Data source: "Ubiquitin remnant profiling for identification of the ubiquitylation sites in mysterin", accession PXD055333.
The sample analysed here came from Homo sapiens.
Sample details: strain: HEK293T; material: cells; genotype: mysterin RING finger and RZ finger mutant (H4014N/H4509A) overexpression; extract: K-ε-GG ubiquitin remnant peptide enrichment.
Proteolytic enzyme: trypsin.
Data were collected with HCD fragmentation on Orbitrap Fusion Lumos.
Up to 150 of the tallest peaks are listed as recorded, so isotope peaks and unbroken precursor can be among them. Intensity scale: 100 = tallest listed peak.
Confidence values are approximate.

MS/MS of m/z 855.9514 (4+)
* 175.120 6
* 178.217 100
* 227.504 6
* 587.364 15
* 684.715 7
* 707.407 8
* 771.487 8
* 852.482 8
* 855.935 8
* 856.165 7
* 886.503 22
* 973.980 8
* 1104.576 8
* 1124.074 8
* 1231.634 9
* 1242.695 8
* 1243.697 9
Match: IVGNKWEAYLGLLQAEYTEGDALDALGLK(+114.04)R, 60%
Precursor neutral mass: 3419.776 Da
Ions assigned: [(175.120, "y1+"), (587.364, "y4+"), (771.487, "y6+"), (886.503, "y7+"), (973.980, "y17-NH3++"), (1124.074, "y20++"), (1231.634, "b11+"), (1242.695, "y11+"), (1243.697, "y11+ isotope")]